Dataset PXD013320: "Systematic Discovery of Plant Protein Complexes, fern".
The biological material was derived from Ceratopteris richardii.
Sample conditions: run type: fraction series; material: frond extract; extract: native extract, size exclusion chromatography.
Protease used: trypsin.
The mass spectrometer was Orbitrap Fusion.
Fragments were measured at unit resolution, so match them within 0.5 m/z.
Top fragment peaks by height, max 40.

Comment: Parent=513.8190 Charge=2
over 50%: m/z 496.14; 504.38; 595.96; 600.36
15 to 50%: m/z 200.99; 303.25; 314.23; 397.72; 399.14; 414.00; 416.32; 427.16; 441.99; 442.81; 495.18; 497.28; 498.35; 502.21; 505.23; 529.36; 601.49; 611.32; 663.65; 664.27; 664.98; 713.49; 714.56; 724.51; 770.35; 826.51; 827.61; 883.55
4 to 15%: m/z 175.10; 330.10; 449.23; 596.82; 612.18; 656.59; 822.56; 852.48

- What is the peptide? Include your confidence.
  1. AELIAILQR, probability 99%

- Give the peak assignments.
  600.36  y5
504.38  prec-H2O++
416.32  y3
498.35  b5
427.16  b4
713.49  y6
529.36  y4
314.23  b3
611.32  b6
826.51  y7
724.51  b7
414.00  y7++
303.25  y2
601.49  y5 13C
827.61  y7 13C
200.99  b2
714.56  y6 13C
852.48  b8
612.18  b6 13C
175.10  y1

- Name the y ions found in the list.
  y1, y2, y3, y4, y5, y6 and y7.

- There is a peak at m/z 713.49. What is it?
  The ion y6 gives the peak at m/z 713.49; it corresponds to the last 6 residues (IAILQR), charge 1+.

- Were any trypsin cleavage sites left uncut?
  No.